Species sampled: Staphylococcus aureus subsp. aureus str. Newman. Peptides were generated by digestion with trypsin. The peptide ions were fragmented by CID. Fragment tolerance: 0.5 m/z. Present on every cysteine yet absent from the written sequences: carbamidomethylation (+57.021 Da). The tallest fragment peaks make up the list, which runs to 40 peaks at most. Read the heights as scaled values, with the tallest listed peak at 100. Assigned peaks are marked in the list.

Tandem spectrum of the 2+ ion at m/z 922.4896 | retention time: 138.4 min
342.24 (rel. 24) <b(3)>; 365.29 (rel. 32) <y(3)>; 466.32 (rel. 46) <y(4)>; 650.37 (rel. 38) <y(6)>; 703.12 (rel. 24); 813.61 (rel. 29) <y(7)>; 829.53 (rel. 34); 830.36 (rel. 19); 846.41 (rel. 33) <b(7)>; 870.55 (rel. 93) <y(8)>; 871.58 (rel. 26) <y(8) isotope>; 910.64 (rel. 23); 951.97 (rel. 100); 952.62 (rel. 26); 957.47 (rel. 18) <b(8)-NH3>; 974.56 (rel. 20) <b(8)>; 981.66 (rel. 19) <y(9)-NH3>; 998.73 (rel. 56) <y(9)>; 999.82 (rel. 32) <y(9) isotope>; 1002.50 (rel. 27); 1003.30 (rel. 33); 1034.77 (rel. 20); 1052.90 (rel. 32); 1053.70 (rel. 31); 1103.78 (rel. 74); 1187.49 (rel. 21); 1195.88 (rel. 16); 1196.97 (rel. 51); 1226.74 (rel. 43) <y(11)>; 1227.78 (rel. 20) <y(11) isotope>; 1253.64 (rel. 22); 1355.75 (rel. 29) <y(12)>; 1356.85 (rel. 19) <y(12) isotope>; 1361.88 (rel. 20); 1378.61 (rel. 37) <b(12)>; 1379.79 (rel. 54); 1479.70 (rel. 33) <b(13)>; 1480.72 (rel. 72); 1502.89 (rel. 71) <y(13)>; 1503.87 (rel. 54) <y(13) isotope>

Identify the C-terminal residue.
Lysine, K.

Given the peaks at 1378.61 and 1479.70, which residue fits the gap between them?
The step is 101.09; threonine (T) has residue mass 101.05 and matches it.

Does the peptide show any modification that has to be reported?
Yes, namely a heavy SILAC label on K16.

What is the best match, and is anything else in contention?
- NNIFEDIQGYALTPLK(+8) 0.99

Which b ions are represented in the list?
b3, b7, b8, b12 and b13.

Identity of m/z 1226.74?
That's y(11) at m/z 1226.74, in other words the last 11 residues (DIQGYALTPLK), charge 1+.

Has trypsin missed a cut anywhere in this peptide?
Count: 0.